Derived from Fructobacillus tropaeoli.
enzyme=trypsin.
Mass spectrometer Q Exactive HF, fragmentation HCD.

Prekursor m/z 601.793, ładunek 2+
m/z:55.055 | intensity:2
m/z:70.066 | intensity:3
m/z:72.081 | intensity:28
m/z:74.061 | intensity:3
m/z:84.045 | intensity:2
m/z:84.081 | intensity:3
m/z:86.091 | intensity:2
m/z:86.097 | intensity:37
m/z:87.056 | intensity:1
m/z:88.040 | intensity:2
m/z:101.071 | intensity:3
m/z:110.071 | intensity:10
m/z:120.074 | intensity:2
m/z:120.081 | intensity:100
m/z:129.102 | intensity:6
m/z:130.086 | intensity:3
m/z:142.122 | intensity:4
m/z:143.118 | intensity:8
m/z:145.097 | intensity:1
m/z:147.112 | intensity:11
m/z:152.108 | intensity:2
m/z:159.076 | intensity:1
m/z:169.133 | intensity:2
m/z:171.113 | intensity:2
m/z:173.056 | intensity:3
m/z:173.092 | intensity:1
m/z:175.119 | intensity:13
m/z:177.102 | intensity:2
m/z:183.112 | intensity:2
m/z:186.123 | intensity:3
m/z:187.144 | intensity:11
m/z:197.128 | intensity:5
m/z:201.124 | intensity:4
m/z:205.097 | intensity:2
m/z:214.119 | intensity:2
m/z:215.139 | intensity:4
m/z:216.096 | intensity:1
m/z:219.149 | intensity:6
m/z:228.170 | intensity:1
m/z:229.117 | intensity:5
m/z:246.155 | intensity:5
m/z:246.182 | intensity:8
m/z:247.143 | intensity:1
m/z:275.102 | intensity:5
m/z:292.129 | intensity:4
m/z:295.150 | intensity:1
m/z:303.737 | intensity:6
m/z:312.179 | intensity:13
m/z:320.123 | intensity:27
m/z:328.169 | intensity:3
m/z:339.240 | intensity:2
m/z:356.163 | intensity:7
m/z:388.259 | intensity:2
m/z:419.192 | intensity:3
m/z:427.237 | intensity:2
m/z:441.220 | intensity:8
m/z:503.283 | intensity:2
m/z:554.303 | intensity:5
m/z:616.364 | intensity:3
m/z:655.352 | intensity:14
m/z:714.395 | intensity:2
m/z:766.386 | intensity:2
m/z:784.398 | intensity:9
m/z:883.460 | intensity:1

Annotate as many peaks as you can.
175.119 (y1 +R); 312.179 (y2 +H); 441.220 (y3 +E); 554.303 (y4 +I); 655.352 (y5 +T); 784.398 (y6 +E); 883.460 (y7 +V); 173.056 (b2 +DG); 320.123 (b3 +F); 419.192 (b4 +V); 295.150 (y2-NH3); 766.386 (y6-H2O); 88.040 (a1); 292.129 (a3); 177.102 (internal GF-CO); 187.144 (internal TI-CO); 197.128 (internal TI-H2O); 201.124 (internal VE-CO); 205.097 (internal GF); 215.139 (internal TI); 219.149 (internal FV-CO); 229.117 (internal VE); 247.143 (internal FV); 72.081 (Imm-V); 74.061 (Imm-T); 84.045 (Imm-E-H2O); 86.097 (Imm-L/I); 110.071 (Imm-H); 120.081 (Imm-F)

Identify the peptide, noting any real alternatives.
DGFVETIEHR
Probability correct: 99%